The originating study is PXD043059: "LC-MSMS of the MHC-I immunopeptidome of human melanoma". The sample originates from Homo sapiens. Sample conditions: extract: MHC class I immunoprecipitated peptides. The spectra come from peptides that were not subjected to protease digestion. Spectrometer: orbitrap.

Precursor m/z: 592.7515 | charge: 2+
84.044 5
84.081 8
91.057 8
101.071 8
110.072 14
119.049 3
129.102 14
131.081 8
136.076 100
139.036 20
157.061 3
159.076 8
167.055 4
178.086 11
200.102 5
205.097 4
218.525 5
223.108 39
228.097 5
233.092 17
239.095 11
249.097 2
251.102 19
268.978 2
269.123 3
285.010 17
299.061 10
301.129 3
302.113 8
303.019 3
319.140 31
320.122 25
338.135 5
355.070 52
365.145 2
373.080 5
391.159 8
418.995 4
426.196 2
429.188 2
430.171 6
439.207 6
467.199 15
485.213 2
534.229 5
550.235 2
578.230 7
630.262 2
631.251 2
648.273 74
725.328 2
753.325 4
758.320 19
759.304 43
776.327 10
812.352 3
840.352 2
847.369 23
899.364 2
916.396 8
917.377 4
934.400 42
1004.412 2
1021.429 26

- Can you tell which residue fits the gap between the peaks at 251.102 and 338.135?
  Delta = 87.033; match: serine (S) (residue mass 87.032).

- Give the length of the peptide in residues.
  11 residues long.

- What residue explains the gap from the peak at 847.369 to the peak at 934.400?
  A difference of 87.031 is observed; it matches serine (S), residue mass 87.032.

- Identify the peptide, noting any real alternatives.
  YSSAQGGSQHY, firm, 99%

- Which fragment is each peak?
  84.044 imm(Q-NH3)
101.071 imm(Q)
110.072 imm(H)
131.081 int SA-CO
136.076 imm(Y)
159.076 int SA
200.102 int AQ
223.108 a2
233.092 b2-H2O
251.102 b2
301.129 y2-H2O
319.140 y2
320.122 b3-H2O
338.135 b3
391.159 b4-H2O
429.188 y3-H2O
430.171 y3-NH3
534.229 y4
630.262 y6-H2O
631.251 y6-NH3
648.273 y6
758.320 y7-H2O
759.304 y7-NH3
776.327 y7
847.369 y8
916.396 y9-H2O
917.377 y9-NH3
934.400 y9
1004.412 y10-NH3
1021.429 y10